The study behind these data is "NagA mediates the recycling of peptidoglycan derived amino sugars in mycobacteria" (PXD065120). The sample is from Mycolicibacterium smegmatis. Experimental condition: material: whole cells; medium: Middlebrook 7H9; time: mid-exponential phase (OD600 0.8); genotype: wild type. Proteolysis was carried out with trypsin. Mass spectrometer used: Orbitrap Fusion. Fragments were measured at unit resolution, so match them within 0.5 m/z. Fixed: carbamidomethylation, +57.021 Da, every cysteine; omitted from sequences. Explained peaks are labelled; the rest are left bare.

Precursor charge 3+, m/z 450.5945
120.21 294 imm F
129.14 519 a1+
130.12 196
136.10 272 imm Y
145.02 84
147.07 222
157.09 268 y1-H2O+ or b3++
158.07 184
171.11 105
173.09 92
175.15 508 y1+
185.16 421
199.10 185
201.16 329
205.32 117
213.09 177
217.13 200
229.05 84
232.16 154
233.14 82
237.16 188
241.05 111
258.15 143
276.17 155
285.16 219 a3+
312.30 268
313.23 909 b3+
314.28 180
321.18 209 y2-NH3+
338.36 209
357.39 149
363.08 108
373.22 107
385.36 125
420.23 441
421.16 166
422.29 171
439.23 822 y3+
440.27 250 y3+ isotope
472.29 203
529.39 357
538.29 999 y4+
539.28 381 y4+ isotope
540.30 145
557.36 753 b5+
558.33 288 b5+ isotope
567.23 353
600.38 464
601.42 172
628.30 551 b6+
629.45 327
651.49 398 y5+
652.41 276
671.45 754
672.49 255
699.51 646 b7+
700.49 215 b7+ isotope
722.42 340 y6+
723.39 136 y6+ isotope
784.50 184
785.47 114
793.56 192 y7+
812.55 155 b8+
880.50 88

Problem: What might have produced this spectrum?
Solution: RGVPFAALVTYR
Certainty: near certain

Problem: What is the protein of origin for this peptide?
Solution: Orotate phosphoribosyltransferase (pyrE, I7GB03), residues 171 to 182.

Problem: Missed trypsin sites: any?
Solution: 1 found, after R1.